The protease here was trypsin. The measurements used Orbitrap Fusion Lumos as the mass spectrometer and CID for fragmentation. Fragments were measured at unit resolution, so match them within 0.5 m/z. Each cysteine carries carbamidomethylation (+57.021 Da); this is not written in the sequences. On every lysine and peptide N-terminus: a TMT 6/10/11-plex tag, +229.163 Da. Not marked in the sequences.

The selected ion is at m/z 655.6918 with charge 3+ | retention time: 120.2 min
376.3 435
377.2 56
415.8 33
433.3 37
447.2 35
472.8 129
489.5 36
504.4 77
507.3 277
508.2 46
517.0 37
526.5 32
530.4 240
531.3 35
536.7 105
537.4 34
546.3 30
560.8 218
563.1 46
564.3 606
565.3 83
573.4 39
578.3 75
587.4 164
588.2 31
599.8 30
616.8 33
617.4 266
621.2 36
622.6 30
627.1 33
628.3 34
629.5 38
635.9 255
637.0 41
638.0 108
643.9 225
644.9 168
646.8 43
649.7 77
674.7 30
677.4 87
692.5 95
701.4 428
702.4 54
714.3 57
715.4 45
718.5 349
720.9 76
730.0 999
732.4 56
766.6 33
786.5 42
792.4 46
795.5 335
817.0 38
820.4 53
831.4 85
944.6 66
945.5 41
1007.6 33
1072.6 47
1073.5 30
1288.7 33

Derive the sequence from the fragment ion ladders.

The neutral mass is 1964.054 Da for the 3+ precursor at m/z 655.6918.

y series, read from the C-terminus, beginning at water plus a proton (19.018):
y1 376.3: +357.3 = K(+229.16)
y2 507.3: +131.0 = M
y3 564.3: +57.0 = G
y4 677.4: +113.1 = L/I
y5 792.4: +115.0 = D
From the last y ion to the intact peptide (MH+): 1172.7 = residues not identified by this step

b ladder (N-terminus first), start = proton (1.007):
b? 573.4: +572.4 = residues not identified by this step
b? 831.4: +258.0 = maybe E + E
b? 944.6: +113.2 = L/I
b? 1072.6: +128.0 = Q
b? 1288.7: +216.1 = a gap consistent with D + T, or E + S

Given the precursor mass, the b ion at 1072.6 and the y ion at 792.4 break bonds that are 101.1 apart: T

These singly charged ions give only part of the sequence: <572.4><258.0>LQTDLGMK. I and L are not distinguished.

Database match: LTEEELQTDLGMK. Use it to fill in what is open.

(tmt)-LTE accounts for the 572.4 gap (calc. 572.337).
EE accounts for the 258.0 gap (calc. 258.085).
The peptide's calculated mass is 1964.054 Da.

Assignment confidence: firm
Assignments: y1 (376.3), y2 (507.3), y3 (564.3), y4 (677.4), y5 (792.4), y6 2+ (447.2), b3 (573.4), b5 (831.4), b6 (944.6), b6 2+ (472.8), b7 (1072.6), b7 2+ (536.7), b8 2+ (587.4), b9 (1288.7), b10 2+ (701.4), b11 2+ (730.0), b12 2+ (795.5), b9-H2O 2+ (635.9), b10-H2O 2+ (692.5), b11-H2O 2+ (720.9), y1 isotope (377.2), y2 isotope (508.2), y3 isotope (565.3), b6 isotope (945.5), b7 isotope (1073.5)